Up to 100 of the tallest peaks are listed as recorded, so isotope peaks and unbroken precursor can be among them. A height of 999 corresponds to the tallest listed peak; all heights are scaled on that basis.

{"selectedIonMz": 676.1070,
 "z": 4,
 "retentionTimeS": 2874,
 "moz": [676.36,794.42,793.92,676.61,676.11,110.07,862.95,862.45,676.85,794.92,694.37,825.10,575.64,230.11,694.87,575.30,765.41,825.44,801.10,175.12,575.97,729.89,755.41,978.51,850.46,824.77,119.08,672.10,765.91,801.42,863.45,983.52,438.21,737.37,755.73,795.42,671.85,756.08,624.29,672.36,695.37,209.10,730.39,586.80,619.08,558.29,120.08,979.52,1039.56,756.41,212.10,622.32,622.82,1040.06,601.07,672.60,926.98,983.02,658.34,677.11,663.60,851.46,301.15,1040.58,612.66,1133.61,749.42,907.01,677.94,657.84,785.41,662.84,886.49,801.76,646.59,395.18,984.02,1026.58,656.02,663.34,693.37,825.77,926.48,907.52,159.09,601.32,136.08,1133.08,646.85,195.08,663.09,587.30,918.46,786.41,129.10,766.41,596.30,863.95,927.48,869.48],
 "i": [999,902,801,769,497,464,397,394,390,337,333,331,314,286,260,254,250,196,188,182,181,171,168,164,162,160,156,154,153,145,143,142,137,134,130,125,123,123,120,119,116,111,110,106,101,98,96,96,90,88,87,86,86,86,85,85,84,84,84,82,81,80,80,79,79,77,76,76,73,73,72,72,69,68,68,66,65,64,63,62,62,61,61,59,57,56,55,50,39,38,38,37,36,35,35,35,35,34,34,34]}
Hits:
1) TQAHWLLQHGAAPAWFHGFITRR	confident
Theoretical neutral mass: 2700.3938 Da | Share of listed intensity explained: 85% | Organism: Homo sapiens | Measured neutral mass: 2700.399 Da
Peak identities:
676.36	precursor^4+ M+1
794.42	y14^2+ M+1
793.92	y14^2+
676.61	precursor^4+ M+2
676.11	precursor^4+
110.07	imm(H)
862.95	y15^2+ M+1
862.45	y15^2+
676.85	precursor^4+ M+3
794.92	y14^2+ M+2
694.37	y11^2+
825.10	y21^3+ M+1
575.64	y15^3+ M+1
230.11	b2
694.87	y11^2+ M+1
575.30	y15^3+
765.41	y13^2+
825.44	y21^3+ M+2
801.10	y20^3+
175.12	y1
575.97	y15^3+ M+2
729.89	y12^2+
755.41	y19^3+
978.51	b8
850.46	b7
824.77	y21^3+
765.91	y13^2+ M+1
801.42	y20^3+ M+1
863.45	y15^2+ M+2
983.52	y17^2+ M+1
438.21	b4
737.37	b6
795.42	y14^2+ M+3
671.85	precursor-17^4+
624.29	b5
695.37	y11^2+ M+2
209.10	internal AH
730.39	y12^2+ M+1
586.80	b10^2+
558.29	b9^2+
120.08	imm(F)
979.52	b8 M+1
1039.56	y18^2+
212.10	b2-18
622.32	b11^2+
622.82	b11^2+ M+1
1040.06	y18^2+ M+1
601.07	y20^4+
926.98	y16^2+ M+1
983.02	y17^2+
658.34	b12^2+ M+1
851.46	b7 M+1
301.15	b3
657.84	b12^2+
785.41	y14-17^2+
886.49	y7
801.76	y20^3+ M+2
395.18	internal AHW
984.02	y17^2+ M+2
693.37	y18^3+
825.77	y21^3+ M+3
926.48	y16^2+
159.09	imm(W)
601.32	y9-18^2+
587.30	b10^2+ M+1
766.41	y13^2+ M+2
596.30	a5
863.95	y15^2+ M+3
927.48	y16^2+ M+2
869.48	y7-17

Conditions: organism=Homo sapiens. For digestion, trypsin was used. Fragmentation was done with HCD.